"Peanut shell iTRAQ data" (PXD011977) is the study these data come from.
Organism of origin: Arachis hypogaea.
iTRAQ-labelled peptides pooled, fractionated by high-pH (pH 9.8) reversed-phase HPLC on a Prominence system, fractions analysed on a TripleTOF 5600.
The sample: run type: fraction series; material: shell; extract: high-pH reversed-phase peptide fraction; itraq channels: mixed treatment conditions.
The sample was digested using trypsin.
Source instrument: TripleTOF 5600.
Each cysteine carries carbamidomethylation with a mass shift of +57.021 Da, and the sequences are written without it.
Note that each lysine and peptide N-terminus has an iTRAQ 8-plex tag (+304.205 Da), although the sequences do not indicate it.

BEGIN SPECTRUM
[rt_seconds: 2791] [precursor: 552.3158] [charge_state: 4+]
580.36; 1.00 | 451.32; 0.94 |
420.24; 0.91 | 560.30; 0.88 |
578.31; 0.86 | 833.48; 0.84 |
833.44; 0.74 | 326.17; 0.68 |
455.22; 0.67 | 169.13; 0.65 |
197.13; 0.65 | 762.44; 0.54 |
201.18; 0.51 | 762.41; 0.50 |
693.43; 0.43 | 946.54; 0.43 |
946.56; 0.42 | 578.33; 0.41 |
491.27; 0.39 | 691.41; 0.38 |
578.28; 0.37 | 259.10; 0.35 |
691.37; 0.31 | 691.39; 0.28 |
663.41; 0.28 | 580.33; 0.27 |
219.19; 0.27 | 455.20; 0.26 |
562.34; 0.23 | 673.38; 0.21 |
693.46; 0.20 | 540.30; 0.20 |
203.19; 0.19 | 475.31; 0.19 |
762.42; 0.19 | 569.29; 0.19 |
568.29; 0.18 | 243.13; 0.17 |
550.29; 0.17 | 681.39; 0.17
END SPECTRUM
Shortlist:
1) DASIAALPVEELIEK, 0.99
Elemental formula: C85[13C]14H168N22[15N]2O31
Calculated monoisotopic mass: 2205.2718 Da
Precursor error: -17.1 ppm
Cleavages seen: 10 of 14
Fragment matches:
y2 580.36
y1 451.32
b1 420.24
b3-H2O 560.30
b3 578.31
b6 833.48
PVE internal 326.17
PV-CO internal 169.13
PV internal 197.13
y3 693.43
b7 946.56
b2 491.27
EE internal 259.10
b4 691.39
y2-H2O 562.34
b4-H2O 673.38
b5 762.42
PVEEL internal 568.29
EL internal 243.13